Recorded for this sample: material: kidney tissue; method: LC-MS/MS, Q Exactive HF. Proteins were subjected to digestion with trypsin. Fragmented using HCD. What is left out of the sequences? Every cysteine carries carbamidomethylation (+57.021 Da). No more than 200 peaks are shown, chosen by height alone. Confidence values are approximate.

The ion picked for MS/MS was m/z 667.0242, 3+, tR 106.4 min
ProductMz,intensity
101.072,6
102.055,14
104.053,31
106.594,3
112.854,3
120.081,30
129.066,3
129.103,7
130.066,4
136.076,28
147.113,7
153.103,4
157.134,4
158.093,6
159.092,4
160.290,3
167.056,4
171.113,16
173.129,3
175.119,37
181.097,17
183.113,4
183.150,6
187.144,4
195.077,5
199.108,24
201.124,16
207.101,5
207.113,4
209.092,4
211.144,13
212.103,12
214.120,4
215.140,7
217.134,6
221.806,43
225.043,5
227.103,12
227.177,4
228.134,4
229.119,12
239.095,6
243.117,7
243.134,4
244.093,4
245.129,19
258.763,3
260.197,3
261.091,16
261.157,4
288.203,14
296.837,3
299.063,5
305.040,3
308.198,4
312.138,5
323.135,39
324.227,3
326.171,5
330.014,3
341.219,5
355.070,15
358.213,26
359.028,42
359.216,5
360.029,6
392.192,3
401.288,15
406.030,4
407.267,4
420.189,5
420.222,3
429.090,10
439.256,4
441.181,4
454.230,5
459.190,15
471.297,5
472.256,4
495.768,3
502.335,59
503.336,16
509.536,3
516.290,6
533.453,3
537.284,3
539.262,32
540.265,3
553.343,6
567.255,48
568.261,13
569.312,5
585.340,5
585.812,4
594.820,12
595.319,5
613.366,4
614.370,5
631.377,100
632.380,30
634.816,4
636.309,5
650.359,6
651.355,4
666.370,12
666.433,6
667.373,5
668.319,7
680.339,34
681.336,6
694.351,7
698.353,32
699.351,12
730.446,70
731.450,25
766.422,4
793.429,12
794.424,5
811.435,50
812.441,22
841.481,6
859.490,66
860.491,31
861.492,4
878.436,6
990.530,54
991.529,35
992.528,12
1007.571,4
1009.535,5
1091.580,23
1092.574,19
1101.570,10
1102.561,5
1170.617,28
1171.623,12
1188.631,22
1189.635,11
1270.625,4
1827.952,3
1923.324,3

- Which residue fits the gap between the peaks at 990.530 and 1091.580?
  The residue matching the gap of 101.050 is threonine (T), residue mass 101.048.

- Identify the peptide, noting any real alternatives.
  1) EPNPFLLPTMEVETLIR | 0.99

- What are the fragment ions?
  102.055 -> a1 | 104.053 -> imm(M) | 120.081 -> imm(F) | 158.093 -> y1-NH3 | 175.119 -> y1 | 183.150 -> LP-CO internal | 187.144 -> TL-CO internal | 199.108 -> a2 | 201.124 -> EV-CO internal | 209.092 -> b2-H2O | 211.144 -> LP internal | 212.103 -> PN internal | 215.140 -> TL internal | 217.134 -> PF-CO internal | 227.103 -> b2 | 227.177 -> LL internal | 229.119 -> EV internal | 245.129 -> PF internal | 261.091 -> ME internal | 288.203 -> y2 | 323.135 -> b3-H2O | 324.227 -> LLP internal | 358.213 -> PFL internal | 359.216 -> PFL internal 13C | 401.288 -> y3 | 420.189 -> b4-H2O | 459.190 -> PTME internal | 471.297 -> PFLL internal | 472.256 -> NPFL internal | 495.768 -> y8²⁺ | 502.335 -> y4 | 503.336 -> y4 13C | 537.284 -> y9-H2O²⁺ | 567.255 -> b5-H2O | 568.261 -> b5-H2O 13C | 569.312 -> PNPFL internal | 585.812 -> y10-H2O²⁺ | 594.820 -> y10²⁺ | 595.319 -> y10²⁺ 13C | 613.366 -> y5-H2O | 631.377 -> y5 | 632.380 -> y5 13C | 680.339 -> b6-H2O | 681.336 -> b6-H2O 13C | 698.353 -> b6 | 699.351 -> b6 13C | 730.446 -> y6 | 731.450 -> y6 13C | 793.429 -> b7-H2O | 811.435 -> b7 | 812.441 -> b7 13C | 841.481 -> y7-H2O | 859.490 -> y7 | 860.491 -> y7 13C | 861.492 -> y7 13C2 | 990.530 -> y8 | 991.529 -> y8 13C | 992.528 -> y8 13C2 | 1009.535 -> b9 | 1091.580 -> y9 | 1092.574 -> y9 13C | 1170.617 -> y10-H2O | 1171.623 -> y10-H2O 13C | 1188.631 -> y10 | 1189.635 -> y10 13C

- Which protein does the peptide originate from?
  KICSTOR complex protein SZT2 (SZT2, Q5T011), residues 2718 to 2734.

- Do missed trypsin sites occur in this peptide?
  There are none.